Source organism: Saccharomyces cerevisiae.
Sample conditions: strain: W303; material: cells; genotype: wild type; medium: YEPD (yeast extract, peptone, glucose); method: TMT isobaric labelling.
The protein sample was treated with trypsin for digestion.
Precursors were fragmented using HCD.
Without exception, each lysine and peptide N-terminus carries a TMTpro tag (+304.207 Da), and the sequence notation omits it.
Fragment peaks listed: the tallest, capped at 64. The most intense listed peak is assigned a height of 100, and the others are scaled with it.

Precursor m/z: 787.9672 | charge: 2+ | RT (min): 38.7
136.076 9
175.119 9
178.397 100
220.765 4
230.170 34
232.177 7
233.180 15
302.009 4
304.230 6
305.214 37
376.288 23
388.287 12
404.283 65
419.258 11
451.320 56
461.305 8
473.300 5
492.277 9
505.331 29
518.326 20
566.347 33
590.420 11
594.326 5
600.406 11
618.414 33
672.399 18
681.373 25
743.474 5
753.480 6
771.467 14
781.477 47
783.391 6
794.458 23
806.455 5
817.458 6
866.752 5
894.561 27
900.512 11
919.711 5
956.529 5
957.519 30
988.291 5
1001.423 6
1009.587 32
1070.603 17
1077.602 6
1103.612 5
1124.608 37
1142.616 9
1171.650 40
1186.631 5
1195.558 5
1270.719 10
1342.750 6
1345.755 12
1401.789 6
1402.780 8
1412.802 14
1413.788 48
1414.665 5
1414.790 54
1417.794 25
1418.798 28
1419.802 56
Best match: VTLYLDDK
Chance of being right: 0.99
Molecular formula: C60[13C]14H121N11[15N]4O21
Monoisotopic mass: 1573.9213 Da
Explained intensity: 48%
Bonds covered: 7 of 7
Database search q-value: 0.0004
Source protein: Altered inheritance of mitochondria protein 23, mitochondrial (AIM23, P47015)
Taxon: Saccharomyces cerevisiae
Observed mass: 1573.920 Da
Fragment matches: y1 (451.320); y2 (566.347); y3 (681.373); y4 (794.458); y5 (957.519); y6 (1070.603); y7 (1171.650); b1 (404.283); b2 (505.331); b3 (618.414); b4 (781.477); b5 (894.561); b6 (1009.587); b7 (1124.608); b3-H2O (600.406); a1 (376.288); a3 (590.420); a4 (753.480); Imm-Y (136.076); intact tag (305.214)